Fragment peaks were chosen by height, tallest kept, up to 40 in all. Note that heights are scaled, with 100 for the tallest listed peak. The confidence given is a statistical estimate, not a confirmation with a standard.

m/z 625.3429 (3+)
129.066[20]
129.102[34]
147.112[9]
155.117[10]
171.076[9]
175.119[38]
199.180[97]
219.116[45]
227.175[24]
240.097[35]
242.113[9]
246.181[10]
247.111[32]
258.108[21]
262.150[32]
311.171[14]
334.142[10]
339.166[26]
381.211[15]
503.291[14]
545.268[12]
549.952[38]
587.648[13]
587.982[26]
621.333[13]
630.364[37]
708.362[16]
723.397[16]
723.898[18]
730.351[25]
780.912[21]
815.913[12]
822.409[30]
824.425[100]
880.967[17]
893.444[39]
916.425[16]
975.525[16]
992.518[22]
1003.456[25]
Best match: LLSDADKRPFIDEAKR
Certainty: firm
Modifications: none
Precursor mass error: +0.6 ppm
Backbone bonds with an ion: 8 of 15
Protein: HMG box domain-containing protein (TRIADDRAFT_24518, B3RUC4)
Position in protein: 64-79
Observed mass: 1873.007 Da
Fragment ions:
  175.119 y1
  503.291 y4
  975.525 y8
  630.364 y10^2
  723.397 y12^2
  780.912 y13^2
  824.425 y14^2
  549.952 y14^3
  880.967 y15^2
  587.648 y15^3
  227.175 b2
  815.913 y14-17^2
  199.180 a2
  587.982 y15^3 iso1
  723.898 y12^2 iso1
Likely interfering peptide: EQVANSAFVER (2+, m/z 625.31): b2 258.108, y5 621.333, y6 708.362, y7 822.409, y8 893.444, y9 992.518

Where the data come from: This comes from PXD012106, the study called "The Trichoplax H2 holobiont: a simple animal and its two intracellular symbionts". Sample origin: Trichoplax sp. H2. Experimental condition: material: whole animals. Enzyme used for proteolysis: trypsin. Mass spectrometer Q Exactive, fragmentation HCD.